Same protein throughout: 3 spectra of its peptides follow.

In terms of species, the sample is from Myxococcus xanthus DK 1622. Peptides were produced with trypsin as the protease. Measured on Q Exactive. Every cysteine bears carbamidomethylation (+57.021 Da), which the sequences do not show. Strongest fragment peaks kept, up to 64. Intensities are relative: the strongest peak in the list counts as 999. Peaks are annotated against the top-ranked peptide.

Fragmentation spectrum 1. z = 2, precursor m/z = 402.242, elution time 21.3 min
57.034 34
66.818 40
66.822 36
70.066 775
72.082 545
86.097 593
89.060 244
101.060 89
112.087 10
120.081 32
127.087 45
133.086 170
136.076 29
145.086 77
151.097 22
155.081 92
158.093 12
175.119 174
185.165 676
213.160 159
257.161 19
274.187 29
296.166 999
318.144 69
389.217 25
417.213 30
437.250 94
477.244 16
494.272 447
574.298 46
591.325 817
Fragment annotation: 175.119 (y1 +R); 274.187 (y2 +V); 437.250 (y3 +Y); 494.272 (y4 +G); 591.325 (y5 +P); 296.166 (y5^2+); 213.160 (b2 +VL); 158.093 (y1-NH3); 257.161 (y2-NH3); 477.244 (y4-NH3); 574.298 (y5-NH3); 185.165 (a2); 127.087 (internal-PG-CO); 155.081 (internal-PG); 318.144 (internal-PGY); 417.213 (internal-PGYV); 70.066 (P immonium); 72.082 (V immonium); 86.097 (L/I immonium); 112.087 (R-NH3 immonium); 136.076 (Y immonium)
Call: VLPGYVR
Confidence: 99%

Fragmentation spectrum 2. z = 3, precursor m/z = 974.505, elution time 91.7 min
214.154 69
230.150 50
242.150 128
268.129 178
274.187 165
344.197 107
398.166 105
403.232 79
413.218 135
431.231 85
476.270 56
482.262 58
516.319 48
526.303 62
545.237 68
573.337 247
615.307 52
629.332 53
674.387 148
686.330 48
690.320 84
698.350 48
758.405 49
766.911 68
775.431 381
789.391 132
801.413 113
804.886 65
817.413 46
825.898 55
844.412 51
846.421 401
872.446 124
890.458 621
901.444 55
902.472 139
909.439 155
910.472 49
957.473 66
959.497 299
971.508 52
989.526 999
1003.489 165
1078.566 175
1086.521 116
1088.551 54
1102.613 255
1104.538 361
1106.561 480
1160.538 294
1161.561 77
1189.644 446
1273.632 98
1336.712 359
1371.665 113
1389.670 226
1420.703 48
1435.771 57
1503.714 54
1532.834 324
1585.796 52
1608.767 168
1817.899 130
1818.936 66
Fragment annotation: 274.187 (y2 +VR); 403.232 (y3 +E); 516.319 (y4 +L); 573.337 (y5 +G); 674.387 (y6 +T); 775.431 (y7 +T); 890.458 (y8 +D); 989.526 (y9 +V); 1102.613 (y10 +I); 1189.644 (y11 +S); 1336.712 (y12 +F); 1435.771 (y13 +V); 1532.834 (y14 +P); 230.150 (b2 +TK); 344.197 (b3 +N); 615.307 (b6 +VGD); 801.413 (b8 +SV); 872.446 (b9 +A); 1003.489 (b10 +M); 1104.538 (b11 +T); 1389.670 (b14 +PST); 1585.796 (b16 +PV); 758.405 (y7-NH3); 971.508 (y9-H2O); 1086.521 (b11-H2O); 1371.665 (b14-H2O); 686.330 (b14-H2O^2+); 901.444 (b18-H2O^2+); 431.231 (internal-PVFS); 482.262 (internal-PSTPV); 629.332 (internal-PSTPVF)
Call: TKNVGDSVAMTPSTPVFSIVDTTGLEVR
Confidence: 99%

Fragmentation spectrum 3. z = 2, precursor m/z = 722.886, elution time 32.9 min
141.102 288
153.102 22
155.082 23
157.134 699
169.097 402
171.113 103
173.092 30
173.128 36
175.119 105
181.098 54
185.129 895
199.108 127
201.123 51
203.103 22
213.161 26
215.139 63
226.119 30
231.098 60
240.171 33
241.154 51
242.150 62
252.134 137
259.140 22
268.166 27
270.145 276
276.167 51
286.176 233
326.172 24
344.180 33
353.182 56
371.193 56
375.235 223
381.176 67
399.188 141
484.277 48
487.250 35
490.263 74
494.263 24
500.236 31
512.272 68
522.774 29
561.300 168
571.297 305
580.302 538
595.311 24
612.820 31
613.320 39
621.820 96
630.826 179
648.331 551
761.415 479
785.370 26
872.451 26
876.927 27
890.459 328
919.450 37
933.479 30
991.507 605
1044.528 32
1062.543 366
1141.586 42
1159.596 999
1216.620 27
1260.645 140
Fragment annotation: 175.119 (y1 +R); 276.167 (y2 +T); 375.235 (y3 +V); 490.263 (y4 +D); 561.300 (y5 +A); 648.331 (y6 +S); 761.415 (y7 +L); 890.459 (y8 +E); 991.507 (y9 +T); 1062.543 (y10 +A); 1159.596 (y11 +P); 580.302 (y11^2+); 1260.645 (y12 +T); 630.826 (y12^2+); 185.129 (b2 +AI); 286.176 (b3 +T); 259.140 (y2-NH3); 872.451 (y8-H2O); 487.250 (y9-H2O^2+); 1044.528 (y10-H2O); 522.774 (y10-H2O^2+); 1141.586 (y11-H2O); 571.297 (y11-H2O^2+); 621.820 (y12-H2O^2+); 268.166 (b3-H2O); 157.134 (a2); 141.102 (internal-PA-CO); 155.082 (internal-AT-H2O); 169.097 (internal-PA); 171.113 (internal-TP-CO); 173.092 (internal-AT); 173.128 (internal-LS-CO); 181.098 (internal-TP-H2O); 199.108 (internal-TP); 201.123 (internal-LS); 203.103 (internal-TE-CO); 215.139 (internal-IT); 231.098 (internal-TE); 252.134 (internal-TPA-H2O); 270.145 (internal-TPA); 326.172 (internal-TEL-H2O); 344.180 (internal-TEL); 371.193 (internal-TPAT); 399.188 (internal-PATE); 512.272 (internal-PATEL)
Call: AITPATELSADVTR
Confidence: 99%

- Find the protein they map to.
  Efflux transporter, RND family, MFP subunit (MXAN_2968, Q1D846).

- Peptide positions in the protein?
  AITPATELSADVTR (49-62), TKNVGDSVAMTPSTPVFSIVDTTGLEVR (195-222), VLPGYVR (338-344).

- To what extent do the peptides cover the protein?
  Coverage by residue: 49 of 373 (13%).